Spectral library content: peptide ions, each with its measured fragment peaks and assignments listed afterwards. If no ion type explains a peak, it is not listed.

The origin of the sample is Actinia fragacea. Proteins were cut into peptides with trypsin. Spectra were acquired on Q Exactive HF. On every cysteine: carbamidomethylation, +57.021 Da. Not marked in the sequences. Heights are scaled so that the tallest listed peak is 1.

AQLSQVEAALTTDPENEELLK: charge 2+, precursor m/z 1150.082
1772.882:0.19 y16 13C
1771.871:0.14 y16
1672.817:0.36 y15
1543.769:0.21 y14
1472.740:0.34 y13
1401.706:0.43 y12
1288.620:0.59 y11
1187.569:0.27 y10
1086.518:0.20 y9
1011.537:0.11 b10
971.499:1.00 y8
898.452:0.08 b9
827.421:0.12 b8
809.407:0.06 b8-H2O
756.384:0.12 b7
745.407:0.07 y6
712.310:0.06 internal PENEEL
627.341:0.20 b6
609.330:0.09 b6-H2O
528.275:0.11 b5
502.319:0.07 y4
400.217:0.09 b4
382.206:0.06 b4-H2O
373.278:0.07 y3
329.180:0.10 internal QLS
313.185:0.22 b3
311.171:0.08 internal QLS-H2O
260.196:0.06 y2
243.133:0.11 internal EL
216.097:0.08 internal SQ
215.138:0.07 internal LT
200.102:0.39 b2
183.074:0.07 b2-NH3
147.112:0.07 y1
Reliability: almost certain, 99%

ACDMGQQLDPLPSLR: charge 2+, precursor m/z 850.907
1469.734:0.07 y13
1354.703:0.04 y12
1223.669:0.24 y11
1206.634:0.03 y11-NH3
1166.650:0.07 y10
1038.588:0.22 y9
1021.559:0.03 y9-NH3
910.531:0.14 y8
904.360:0.03 b8
797.448:0.19 y7
791.275:0.06 b7
774.248:0.03 b7-NH3
682.420:1.00 y6
663.217:0.05 b6
535.162:0.03 b5
478.139:0.03 b4
472.285:0.43 y4
455.259:0.05 y4-NH3
432.153:0.03 internal DMGQ
407.103:0.04 internal CDM
357.175:0.03 internal QLD
347.100:0.34 b3
314.144:0.03 internal GQQ
276.063:0.05 internal CD
247.074:0.03 internal DM
232.074:0.07 b2
229.118:0.03 internal LD
211.143:0.03 internal PL
201.123:0.03 internal SL
185.091:0.03 internal PS
175.118:0.11 y1
133.043:0.03 Imm-C(cam)
101.071:0.04 Imm-Q
Reliability: almost certain, 99%

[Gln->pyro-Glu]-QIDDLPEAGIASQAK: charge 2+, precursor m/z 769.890
971.510:1.00 y10
745.414:0.14 y8
674.379:0.15 y7
504.274:0.11 y5
486.258:0.21 y10++
455.174:0.53 b4
437.164:0.07 b4-H2O
433.239:0.12 y4
355.160:0.08 internal PEAG
340.150:0.12 b3
298.138:0.10 internal PEA
231.061:0.14 internal DD
227.101:0.09 internal PE
225.122:0.12 b2
201.122:0.06 y2-NH3
147.112:0.08 y1
129.102:0.17 y1-H2O
Reliability: almost certain, 99%

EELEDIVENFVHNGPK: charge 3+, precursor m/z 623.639
1140.569:0.37 y10
1123.541:0.12 y10-NH3
1041.508:1.00 y9
1024.489:0.18 y9-NH3
912.461:0.75 y8
798.418:0.35 y7
749.364:0.19 y13++
740.356:0.16 y13-H2O++
684.849:0.43 y12++
651.355:0.44 y6
627.332:0.26 y11++
570.791:0.54 y10++
552.288:0.71 y5
535.260:0.15 y5-NH3
521.257:0.17 y9++
512.252:0.26 y9-H2O++
456.736:0.10 y8++
415.228:0.34 y4
358.160:0.63 internal LED
354.163:0.24 b3-H2O
340.147:0.16 internal LED-H2O
328.185:0.15 internal DIV
259.091:0.42 b2
245.075:0.37 internal ED
243.133:0.44 internal EL
241.081:0.35 b2-H2O
231.096:0.60 a2
229.117:0.62 internal DI
215.138:0.39 internal EL-CO
213.159:0.13 internal IV
201.122:0.62 internal DI-CO
185.164:0.15 internal IV-CO
147.112:0.14 y1
129.102:0.16 y1-H2O
120.081:0.33 Imm-F
102.055:0.50 a1
Reliability: almost certain, 99%

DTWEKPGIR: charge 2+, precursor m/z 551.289
885.488:0.31 y7
868.462:0.02 y7-NH3
699.410:0.66 y6
682.385:0.03 y6-NH3
681.401:0.04 y6-H2O
570.368:0.55 y5
553.344:0.02 y5-NH3
542.279:0.11 p-H2O++
532.201:0.03 b4
514.190:0.02 b4-H2O
493.771:0.18 y8++
443.248:0.30 y7++
442.275:1.00 y4
434.735:0.05 y7-NH3++
425.247:0.07 y4-NH3
403.159:0.06 b3
385.148:0.18 b3-H2O
345.222:0.04 y3
316.128:0.10 internal WE
288.132:0.09 internal TW
260.138:0.05 internal TW-CO
258.143:0.03 internal EK
240.133:0.13 internal EK-H2O
217.081:0.14 b2
199.070:0.07 b2-H2O
189.086:0.28 a2
175.118:0.18 y1
159.091:0.91 Imm-W
102.055:0.04 Imm-E
Reliability: almost certain, 99%

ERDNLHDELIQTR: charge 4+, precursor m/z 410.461
1009.427:0.04 b8
880.383:0.03 b7
765.357:0.05 b6
628.301:0.16 b5
600.305:0.06 a5
561.758:0.19 b9++
552.755:0.03 b9-H2O++
517.303:0.04 y4
515.215:0.03 b4
505.217:1.00 b8++
496.212:0.09 b8-H2O++
440.696:0.66 b7++
431.691:0.09 b7-H2O++
404.223:0.63 y3
401.176:0.02 b3
387.196:0.28 y3-NH3
386.212:0.12 y3-H2O
383.183:0.15 b6++
382.133:0.03 internal HDE
358.158:0.03 internal DEL
276.165:0.23 y2
259.139:0.04 y2-NH3
253.092:0.04 internal HD
245.076:0.02 internal DE
194.101:0.03 y3-NH3++
193.610:0.03 y3-H2O++
175.118:0.18 y1
158.092:0.10 y1-NH3
112.087:0.02 Imm-R-NH3
110.071:0.19 Imm-H
102.055:0.03 a1
101.071:0.08 Imm-Q
Reliability: almost certain, 99%